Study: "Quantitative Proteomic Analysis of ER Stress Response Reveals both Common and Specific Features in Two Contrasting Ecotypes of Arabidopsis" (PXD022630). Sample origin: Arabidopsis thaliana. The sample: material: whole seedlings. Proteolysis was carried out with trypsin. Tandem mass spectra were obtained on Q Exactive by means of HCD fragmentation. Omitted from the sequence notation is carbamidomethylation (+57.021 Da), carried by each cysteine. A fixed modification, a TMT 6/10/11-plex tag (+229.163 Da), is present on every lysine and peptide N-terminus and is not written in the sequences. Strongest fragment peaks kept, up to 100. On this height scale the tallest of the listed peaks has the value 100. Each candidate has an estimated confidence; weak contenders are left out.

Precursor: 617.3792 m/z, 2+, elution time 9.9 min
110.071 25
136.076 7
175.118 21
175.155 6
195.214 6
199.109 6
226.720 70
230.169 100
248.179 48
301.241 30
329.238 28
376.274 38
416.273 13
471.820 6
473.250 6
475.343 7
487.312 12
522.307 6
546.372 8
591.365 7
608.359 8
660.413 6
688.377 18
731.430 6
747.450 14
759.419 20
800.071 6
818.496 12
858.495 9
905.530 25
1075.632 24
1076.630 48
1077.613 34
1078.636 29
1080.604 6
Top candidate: VSASNAVK
Chance of being right: 0.99
Modified residues: only the fixed ones; Explained intensity: 50%; Protein match: MATH domain-containing protein (At3g20370, A0A384KW99); Residues: 71-78; Organism: Arabidopsis thaliana; Measured neutral mass: 1232.744 Da
Peak identities: 230.169 is cleaved tag, 301.241 is a1, 329.238 is b1, 376.274 is y1, 416.273 is b2, 475.343 is y2, 487.312 is b3, 546.372 is y3, 608.359 is p-H2O 2+, 660.413 is y4, 688.377 is b5, 731.430 is a6, 747.450 is y5, 759.419 is b6, 818.496 is y6, 858.495 is b7, 905.530 is y7